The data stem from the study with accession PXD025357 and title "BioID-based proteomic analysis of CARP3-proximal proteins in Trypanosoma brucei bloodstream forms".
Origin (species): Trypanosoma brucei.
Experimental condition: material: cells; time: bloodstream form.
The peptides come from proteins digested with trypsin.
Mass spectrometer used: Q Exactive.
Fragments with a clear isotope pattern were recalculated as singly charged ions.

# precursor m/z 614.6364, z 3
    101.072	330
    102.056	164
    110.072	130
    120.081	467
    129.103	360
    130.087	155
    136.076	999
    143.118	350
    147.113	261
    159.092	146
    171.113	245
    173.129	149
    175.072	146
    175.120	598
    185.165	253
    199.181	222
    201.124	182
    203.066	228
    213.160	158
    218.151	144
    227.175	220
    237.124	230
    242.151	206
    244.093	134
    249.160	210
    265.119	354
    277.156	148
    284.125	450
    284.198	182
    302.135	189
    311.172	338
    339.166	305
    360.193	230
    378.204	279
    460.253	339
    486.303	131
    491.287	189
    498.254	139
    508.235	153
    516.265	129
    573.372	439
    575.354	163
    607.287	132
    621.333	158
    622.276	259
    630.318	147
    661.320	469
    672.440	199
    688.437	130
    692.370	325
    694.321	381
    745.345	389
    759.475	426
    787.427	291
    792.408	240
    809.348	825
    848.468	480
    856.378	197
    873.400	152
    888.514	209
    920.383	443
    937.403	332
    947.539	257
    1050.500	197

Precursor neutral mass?
First m/z − 1.00728, then × 3: 1840.887 Da.

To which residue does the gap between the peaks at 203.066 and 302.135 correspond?
The difference is 99.069, which corresponds to valine (V), residue mass 99.068.

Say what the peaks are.
imm(Q) (101.072) | y1-H2O (129.103) | y1-NH3 (130.087) | imm(Y) (136.076) | y1 (147.113) | a2 (175.072) | y2-NH3 (201.124) | b2 (203.066) | y2 (218.151) | b3-H2O (284.125) | b3 (302.135) | internal LTY-H2O (360.193) | internal LTY (378.204) | y5 (460.253) | internal LTYL (491.287) | b5-H2O (498.254) | b5 (516.265) | y6 (607.287) | y7-CH4SO (630.318) | b6-H2O (661.320) | y7 (694.321) | y8-CH4SO (745.345) | b7 (792.408) | y8 (809.348) | y9-NH3 (920.383) | y9 (937.403) | y10 (1050.500)

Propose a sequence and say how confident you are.
N(deam)SVLTYLLQDSM(ox)GGQAK
Confidence in the match: 98%

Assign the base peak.
The m/z 136.076 peak is imm(Y), meaning the immonium ion of tyrosine.

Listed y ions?
y1, y2, y5, y6, y7, y8, y9 and y10.

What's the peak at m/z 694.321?
The m/z 694.321 peak is y7, meaning the last 7 residues (SMGGQAK), charge 1+.

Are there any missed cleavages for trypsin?
None were missed.